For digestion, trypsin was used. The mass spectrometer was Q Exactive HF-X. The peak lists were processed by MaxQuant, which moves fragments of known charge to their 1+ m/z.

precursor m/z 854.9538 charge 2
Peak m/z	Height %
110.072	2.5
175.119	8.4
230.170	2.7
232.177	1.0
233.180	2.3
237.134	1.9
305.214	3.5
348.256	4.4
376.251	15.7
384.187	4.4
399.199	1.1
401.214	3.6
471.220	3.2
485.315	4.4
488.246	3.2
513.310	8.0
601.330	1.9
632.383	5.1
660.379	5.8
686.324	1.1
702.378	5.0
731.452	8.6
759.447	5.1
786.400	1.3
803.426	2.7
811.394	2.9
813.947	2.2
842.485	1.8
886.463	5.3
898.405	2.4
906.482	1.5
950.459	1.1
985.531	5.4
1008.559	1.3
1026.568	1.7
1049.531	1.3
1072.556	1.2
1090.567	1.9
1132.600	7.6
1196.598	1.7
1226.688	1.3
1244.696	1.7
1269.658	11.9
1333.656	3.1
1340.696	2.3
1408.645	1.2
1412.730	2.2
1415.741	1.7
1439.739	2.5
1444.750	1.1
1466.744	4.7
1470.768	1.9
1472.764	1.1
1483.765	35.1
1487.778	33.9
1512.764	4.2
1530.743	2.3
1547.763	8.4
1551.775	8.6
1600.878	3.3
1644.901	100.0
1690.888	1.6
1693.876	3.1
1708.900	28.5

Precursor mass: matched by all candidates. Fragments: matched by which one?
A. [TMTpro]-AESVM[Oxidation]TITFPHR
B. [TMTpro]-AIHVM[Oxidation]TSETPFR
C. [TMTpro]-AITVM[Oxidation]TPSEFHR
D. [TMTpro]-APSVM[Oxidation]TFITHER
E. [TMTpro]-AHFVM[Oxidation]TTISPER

Answer: E ([TMTpro]-AHFVM[Oxidation]TTISPER). Tally of matched b and y ions: 3 for A, 3 for B, 3 for C, 3 for D and 15 for E.

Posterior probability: 99%
Matched peaks: 1708.900 -> parent | 376.251 -> b(1) | 1269.658 -> y(11)-CH4SO | 731.452 -> a(4) | 175.119 -> y(1) | 513.310 -> b(2) | 1132.600 -> y(10)-CH4SO | 660.379 -> b(3) | 985.531 -> y(9)-CH4SO | 886.463 -> y(8)-CH4SO | 632.383 -> a(3) | 759.447 -> b(4) | 702.378 -> y(6) | 384.187 -> y(3)-NH3 | 485.315 -> a(2) | 348.256 -> a(1) | 401.214 -> y(3) | 305.214 -> tag ion | 488.246 -> y(4) | 471.220 -> y(4)-NH3 | 1333.656 -> y(11) | 803.426 -> y(7) | 110.072 -> imm H | 601.330 -> y(5) | 1090.567 -> b(7)-H2O | 842.485 -> b(5)-CH4SO | 1196.598 -> y(10) | 1244.696 -> b(9)-CH4SO | 906.482 -> b(5) | 1049.531 -> y(9) | 786.400 -> y(7)-NH3 | 950.459 -> y(8)